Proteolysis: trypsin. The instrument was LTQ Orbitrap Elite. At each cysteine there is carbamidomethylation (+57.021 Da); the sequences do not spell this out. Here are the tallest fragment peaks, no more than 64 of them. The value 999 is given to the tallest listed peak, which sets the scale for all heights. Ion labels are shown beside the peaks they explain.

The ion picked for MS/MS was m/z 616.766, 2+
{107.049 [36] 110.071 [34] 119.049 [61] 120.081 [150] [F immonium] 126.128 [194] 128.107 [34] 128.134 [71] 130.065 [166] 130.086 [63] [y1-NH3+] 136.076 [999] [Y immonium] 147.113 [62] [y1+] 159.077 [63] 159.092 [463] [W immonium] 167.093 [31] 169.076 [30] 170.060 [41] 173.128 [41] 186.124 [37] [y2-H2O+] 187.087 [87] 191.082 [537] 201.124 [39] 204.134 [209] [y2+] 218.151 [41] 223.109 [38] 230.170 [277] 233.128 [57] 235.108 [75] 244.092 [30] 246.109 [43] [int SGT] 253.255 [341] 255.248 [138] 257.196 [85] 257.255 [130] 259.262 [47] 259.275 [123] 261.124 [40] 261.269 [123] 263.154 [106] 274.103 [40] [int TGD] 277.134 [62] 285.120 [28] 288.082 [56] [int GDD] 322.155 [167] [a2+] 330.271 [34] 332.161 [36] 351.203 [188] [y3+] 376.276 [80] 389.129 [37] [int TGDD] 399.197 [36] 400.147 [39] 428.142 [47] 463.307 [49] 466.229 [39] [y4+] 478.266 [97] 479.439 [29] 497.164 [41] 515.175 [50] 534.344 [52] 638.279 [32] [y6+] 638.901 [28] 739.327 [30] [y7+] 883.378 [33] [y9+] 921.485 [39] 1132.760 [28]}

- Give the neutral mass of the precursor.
  First m/z − 1.00728, then × 2: 1231.517 Da.

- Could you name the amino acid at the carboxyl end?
  The residue is lysine (K).

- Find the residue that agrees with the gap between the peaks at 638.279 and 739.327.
  That is a gap of 101.048, so it matches threonine (T) (residue mass 101.048).

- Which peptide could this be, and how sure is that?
  YWSGTGDDFGK, 99%

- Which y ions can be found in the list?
  y1, y2, y3, y4, y6, y7 and y9.

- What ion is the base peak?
  m/z 136.076 = Y immonium; the immonium ion of tyrosine.

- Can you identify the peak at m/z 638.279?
  The signal at m/z 638.279 is annotated y6+: the last 6 residues (GDDFGK), charge 1+.